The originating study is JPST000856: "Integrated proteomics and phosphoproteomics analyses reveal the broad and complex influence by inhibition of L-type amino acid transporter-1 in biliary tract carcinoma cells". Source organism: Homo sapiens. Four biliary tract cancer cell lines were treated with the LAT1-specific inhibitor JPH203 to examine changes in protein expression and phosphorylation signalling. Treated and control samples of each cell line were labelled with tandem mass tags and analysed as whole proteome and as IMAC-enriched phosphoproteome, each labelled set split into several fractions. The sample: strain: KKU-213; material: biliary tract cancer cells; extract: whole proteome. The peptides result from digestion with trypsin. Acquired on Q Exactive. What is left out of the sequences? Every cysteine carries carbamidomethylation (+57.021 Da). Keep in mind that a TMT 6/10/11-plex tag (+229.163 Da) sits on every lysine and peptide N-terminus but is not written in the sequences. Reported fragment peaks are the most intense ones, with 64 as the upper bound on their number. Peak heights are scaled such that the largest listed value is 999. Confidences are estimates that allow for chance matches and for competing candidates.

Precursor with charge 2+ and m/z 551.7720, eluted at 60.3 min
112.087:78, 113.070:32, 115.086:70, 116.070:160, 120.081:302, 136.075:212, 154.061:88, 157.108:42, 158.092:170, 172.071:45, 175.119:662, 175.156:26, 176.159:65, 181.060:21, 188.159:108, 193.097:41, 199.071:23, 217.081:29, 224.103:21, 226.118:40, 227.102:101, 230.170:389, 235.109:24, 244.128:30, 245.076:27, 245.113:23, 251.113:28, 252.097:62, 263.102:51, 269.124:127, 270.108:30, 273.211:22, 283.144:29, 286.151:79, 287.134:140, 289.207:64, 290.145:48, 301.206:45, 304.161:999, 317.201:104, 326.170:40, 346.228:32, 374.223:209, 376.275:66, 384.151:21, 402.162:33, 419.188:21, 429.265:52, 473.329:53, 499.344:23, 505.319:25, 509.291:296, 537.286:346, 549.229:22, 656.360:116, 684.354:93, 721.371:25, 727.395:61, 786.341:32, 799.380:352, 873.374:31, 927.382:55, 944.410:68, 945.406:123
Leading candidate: SGYFDER
Chance of being right: 0.99
Also possible: none in contention
Modified residues: only the fixed ones | Calculated monoisotopic mass: 1101.5294 Da | Precursor error: +0.1 ppm | Intensity explained: 72% | Cleavages seen: 6 of 6 | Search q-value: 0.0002 | Taxon: Homo sapiens
Ion assignments:
304.161 y2
175.119 y1
230.170 tag ion
799.380 b5
537.286 b3
120.081 immonium F
509.291 a3
136.075 immonium Y
374.223 b2
158.092 y1-NH3
287.134 y2-NH3
656.360 a4
317.201 b1
684.354 b4
286.151 y2-H2O
112.087 immonium R-NH3
289.207 a1
263.102 int(FD)
157.108 y1-H2O
402.162 y3-NH3
786.341 y6
346.228 a2
217.081 int(DE-CO)
245.076 int(DE)
235.109 int(FD-CO)
549.229 y4-NH3
419.188 y3